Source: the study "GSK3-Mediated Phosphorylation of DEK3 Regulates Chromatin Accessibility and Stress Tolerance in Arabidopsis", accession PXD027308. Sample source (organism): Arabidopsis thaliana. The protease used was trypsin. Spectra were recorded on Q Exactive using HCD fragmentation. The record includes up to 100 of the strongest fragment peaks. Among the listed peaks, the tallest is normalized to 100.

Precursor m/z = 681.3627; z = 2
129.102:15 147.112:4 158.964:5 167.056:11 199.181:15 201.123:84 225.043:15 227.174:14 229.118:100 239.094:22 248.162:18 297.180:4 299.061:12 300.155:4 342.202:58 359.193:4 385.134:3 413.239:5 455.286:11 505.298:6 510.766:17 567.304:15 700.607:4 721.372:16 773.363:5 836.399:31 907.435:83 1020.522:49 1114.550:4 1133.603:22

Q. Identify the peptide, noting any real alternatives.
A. DILLADSEKETK
Certainty: 99%

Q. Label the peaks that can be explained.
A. 229.118 -> b2, 201.123 -> a2, 907.435 -> y8, 342.202 -> b3, 1020.522 -> y9, 836.399 -> y7, 1133.603 -> y10, 248.162 -> y2, 510.766 -> y9^2+, 721.372 -> y6, 567.304 -> y10^2+, 199.181 -> int. IL-CO, 129.102 -> y1-H2O, 227.174 -> int. IL, 455.286 -> b4, 505.298 -> y4, 413.239 -> int. LLAD, 147.112 -> y1, 359.193 -> y3-H2O, 300.155 -> int. LAD

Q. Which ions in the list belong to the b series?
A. b2, b3 and b4.

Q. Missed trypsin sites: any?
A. 1 missed: after K9.

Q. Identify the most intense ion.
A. For m/z 229.118, the assignment is b2: the first 2 residues (DI), charge 1+.

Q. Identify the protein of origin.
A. DEK domain-containing chromatin-associated protein 1 (DEK1, Q9SMM8), residues 204 to 215 (other genes whose proteins hold it: 1).